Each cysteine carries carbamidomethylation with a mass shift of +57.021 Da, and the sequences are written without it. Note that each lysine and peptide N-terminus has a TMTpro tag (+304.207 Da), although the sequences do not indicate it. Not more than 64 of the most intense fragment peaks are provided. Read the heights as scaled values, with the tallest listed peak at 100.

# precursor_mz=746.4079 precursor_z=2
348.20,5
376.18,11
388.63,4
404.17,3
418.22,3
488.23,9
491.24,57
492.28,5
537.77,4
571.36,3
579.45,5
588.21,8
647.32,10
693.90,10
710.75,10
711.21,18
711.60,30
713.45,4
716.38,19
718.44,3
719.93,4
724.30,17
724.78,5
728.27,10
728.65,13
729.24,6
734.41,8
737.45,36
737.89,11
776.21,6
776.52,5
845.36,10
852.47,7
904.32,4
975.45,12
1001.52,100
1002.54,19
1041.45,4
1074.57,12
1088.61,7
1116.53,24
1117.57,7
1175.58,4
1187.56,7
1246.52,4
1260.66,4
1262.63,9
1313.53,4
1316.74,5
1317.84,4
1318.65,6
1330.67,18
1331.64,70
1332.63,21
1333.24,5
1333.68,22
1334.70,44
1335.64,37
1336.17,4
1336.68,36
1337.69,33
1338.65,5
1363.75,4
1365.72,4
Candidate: ADGVEQAVTAAR - 0.99
Mods: only the fixed ones
Elemental formula: C56[13C]7H107N17[15N]2O22
Intensity explained: 39%
Bonds covered: 9 of 11
Residues the ladder does not order: G3-V4, A11-R12
Interpreted peaks:
| m/z | ion |
|---|---|
| 348.20 | a1 |
| 376.18 | b1 |
| 418.22 | y4 |
| 491.24 | b2 |
| 492.28 | b2 13C |
| 571.36 | y6-NH3 |
| 647.32 | b4 |
| 716.38 | y7 |
| 737.45 | precursor-H2O^2 |
| 776.52 | b5 |
| 845.36 | y8 |
| 904.32 | b6 |
| 975.45 | b7 |
| 1001.52 | y10 |
| 1002.54 | y10 13C |
| 1074.57 | b8 |
| 1116.53 | y11 |
| 1117.57 | y11 13C |
| 1175.58 | b9 |
| 1246.52 | b10 |

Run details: Origin (species): Streptomyces formicae. Conditions of this sample: material: whole-cell biomass; medium: SFM agar; time: 5 days growth. Peptides were produced with trypsin as the protease. The peptide ions were fragmented by CID; the mass spectrometer was Orbitrap Eclipse. Fragment tolerance: 0.5 m/z.